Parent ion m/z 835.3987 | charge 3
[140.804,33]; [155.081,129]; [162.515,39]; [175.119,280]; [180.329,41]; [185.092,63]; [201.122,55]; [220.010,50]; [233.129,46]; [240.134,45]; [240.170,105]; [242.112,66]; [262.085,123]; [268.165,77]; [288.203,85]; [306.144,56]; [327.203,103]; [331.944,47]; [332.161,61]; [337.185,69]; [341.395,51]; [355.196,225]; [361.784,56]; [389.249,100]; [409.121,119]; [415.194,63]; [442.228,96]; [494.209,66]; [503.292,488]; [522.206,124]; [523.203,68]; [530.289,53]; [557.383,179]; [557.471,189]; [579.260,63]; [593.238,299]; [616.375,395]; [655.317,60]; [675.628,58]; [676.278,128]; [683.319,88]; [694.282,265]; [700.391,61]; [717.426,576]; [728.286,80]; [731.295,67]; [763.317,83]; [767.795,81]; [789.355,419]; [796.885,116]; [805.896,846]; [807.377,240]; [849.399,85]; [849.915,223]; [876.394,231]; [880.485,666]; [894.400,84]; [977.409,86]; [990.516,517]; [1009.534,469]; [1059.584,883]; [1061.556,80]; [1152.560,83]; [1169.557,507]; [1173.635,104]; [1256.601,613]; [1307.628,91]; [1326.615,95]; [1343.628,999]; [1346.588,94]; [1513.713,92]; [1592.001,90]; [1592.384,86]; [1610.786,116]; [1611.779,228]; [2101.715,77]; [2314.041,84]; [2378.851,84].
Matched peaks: [(175.119, "y1"), (288.203, "y2"), (389.249, "y3"), (503.292, "y4"), (616.375, "y5"), (717.426, "y6"), (880.485, "y7"), (1009.534, "y8"), (1169.557, "y9"), (1256.601, "y10"), (1343.628, "y11"), (1513.713, "y13"), (1610.786, "y14"), (805.896, "y14++"), (849.399, "y15++"), (262.085, "b2"), (409.121, "b3"), (522.206, "b4"), (593.238, "b5"), (694.282, "b6"), (807.377, "b7"), (894.400, "b8"), (700.391, "y6-NH3"), (1326.615, "y11-NH3"), (796.885, "y14-H2O++"), (676.278, "b6-H2O"), (789.355, "b7-H2O"), (876.394, "b8-H2O"), (494.209, "a4"), (155.081, "PG internal"), (185.092, "SP internal"), (201.122, "IS internal"), (242.112, "SPG internal"), (268.165, "PGI internal"), (332.161, "M[+15.9949]IA internal"), (355.196, "ISPG internal"), (442.228, "PGISS internal")]
Top candidate: TC[+57.0215]M[+15.9949]IATISPGISSC[+57.0215]EYTLNTLR - 99%
Modified residues: carbamidomethylation on C2, oxidation on M3 and carbamidomethylation on C14
Theoretical neutral mass: 2503.1757 Da
Mass error: -0.6 ppm
Source protein: Kinesin-like protein KIF2C (KIF2C, Q99661)
Protein's organism: Homo sapiens
Precursor neutral mass: 2503.174 Da

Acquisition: The material is from Homo sapiens. Sample conditions: strain: NB4; material: cells; medium: RPMI-1640; method: label-free nanoLC-MS/MS, Q Exactive, Top10 HCD. Digestion protease: trypsin. Fragmentation method: HCD.